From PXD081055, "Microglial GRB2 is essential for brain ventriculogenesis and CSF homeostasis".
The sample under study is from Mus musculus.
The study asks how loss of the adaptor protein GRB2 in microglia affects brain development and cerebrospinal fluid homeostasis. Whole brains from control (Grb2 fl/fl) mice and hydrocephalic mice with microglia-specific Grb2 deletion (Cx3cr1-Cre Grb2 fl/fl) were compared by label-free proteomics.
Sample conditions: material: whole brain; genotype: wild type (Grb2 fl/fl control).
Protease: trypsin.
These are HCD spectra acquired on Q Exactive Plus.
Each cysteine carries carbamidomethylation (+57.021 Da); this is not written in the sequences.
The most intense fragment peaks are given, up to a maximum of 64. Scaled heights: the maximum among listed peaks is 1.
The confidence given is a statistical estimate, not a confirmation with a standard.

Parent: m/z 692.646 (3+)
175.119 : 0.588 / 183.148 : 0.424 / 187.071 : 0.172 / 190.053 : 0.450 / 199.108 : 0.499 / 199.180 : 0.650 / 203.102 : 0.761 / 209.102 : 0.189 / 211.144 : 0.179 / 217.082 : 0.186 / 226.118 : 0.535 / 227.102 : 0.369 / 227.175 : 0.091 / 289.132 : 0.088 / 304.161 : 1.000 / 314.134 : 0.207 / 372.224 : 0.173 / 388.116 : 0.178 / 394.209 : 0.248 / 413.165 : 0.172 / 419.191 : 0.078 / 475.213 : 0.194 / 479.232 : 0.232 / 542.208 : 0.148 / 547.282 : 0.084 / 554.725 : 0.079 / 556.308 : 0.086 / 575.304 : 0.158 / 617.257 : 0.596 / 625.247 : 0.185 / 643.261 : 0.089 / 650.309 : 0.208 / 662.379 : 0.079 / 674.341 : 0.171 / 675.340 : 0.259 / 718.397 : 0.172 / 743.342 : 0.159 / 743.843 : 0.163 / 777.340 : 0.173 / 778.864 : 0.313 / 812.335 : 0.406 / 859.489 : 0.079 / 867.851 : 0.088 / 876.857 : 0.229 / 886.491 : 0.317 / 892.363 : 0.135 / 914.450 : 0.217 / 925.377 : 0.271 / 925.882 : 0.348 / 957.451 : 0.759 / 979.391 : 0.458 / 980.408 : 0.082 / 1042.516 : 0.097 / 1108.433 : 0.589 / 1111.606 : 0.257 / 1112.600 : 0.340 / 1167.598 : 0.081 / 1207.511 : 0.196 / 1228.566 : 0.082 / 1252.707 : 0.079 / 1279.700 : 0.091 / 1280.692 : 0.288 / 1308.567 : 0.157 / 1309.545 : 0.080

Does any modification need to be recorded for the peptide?
None.

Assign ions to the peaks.
175.119 y1, 199.180 a2, 227.175 b2, 304.161 y2, 413.165 int PEGE, 419.191 y3, 542.208 int PEGEE, 547.282 y4, 554.725 y9(2+), 617.257 y16(3+), 643.261 int PEGEET, 777.340 y6, 812.335 y14(2+), 867.851 y15-H2O(2+), 876.857 y15(2+), 892.363 y7, 925.377 y16(2+), 925.882 y16(2+) 13C, 979.391 y8, 1108.433 y9, 1207.511 y10, 1308.567 y11

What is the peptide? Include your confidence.
LLPEGEETVESDDDKDER
Est. probability: 99%